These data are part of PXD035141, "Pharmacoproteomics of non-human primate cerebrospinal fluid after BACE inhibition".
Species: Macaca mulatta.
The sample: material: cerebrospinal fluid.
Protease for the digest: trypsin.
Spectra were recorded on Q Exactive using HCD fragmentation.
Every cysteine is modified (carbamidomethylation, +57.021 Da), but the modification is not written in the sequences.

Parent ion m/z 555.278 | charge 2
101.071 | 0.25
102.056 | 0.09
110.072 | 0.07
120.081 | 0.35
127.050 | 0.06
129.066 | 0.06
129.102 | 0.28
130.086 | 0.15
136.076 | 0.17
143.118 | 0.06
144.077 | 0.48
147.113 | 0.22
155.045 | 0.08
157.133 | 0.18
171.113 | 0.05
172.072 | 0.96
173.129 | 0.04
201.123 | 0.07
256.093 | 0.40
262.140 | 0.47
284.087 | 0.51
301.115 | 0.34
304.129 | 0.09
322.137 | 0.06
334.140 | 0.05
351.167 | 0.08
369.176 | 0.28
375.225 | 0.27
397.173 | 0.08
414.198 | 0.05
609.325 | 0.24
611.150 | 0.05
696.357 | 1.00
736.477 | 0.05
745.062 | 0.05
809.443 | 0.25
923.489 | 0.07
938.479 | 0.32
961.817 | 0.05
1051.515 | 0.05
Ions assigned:
| m/z | ion |
|---|---|
| 147.113 | y1 +K |
| 262.140 | y2 +D |
| 375.225 | y3 +I |
| 609.325 | y5 +SF |
| 696.357 | y6 +S |
| 809.443 | y7 +L |
| 938.479 | y8 +E |
| 172.072 | b1 +(carb)-Q |
| 301.115 | b2 +E |
| 414.198 | b3 +L |
| 129.102 | y1-H2O |
| 130.086 | y1-NH3 |
| 284.087 | b2-NH3 |
| 397.173 | b3-NH3 |
| 144.077 | a1 |
| 173.129 | internal-LS-CO |
| 201.123 | internal-LS |
| 304.129 | internal-SSF-H2O |
| 322.137 | internal-SSF |
| 101.071 | imm(Q) |
| 102.056 | imm(E) |
| 120.081 | imm(F) |
Rank 1: (carb)-QELSSFIDK
How sure: 0.75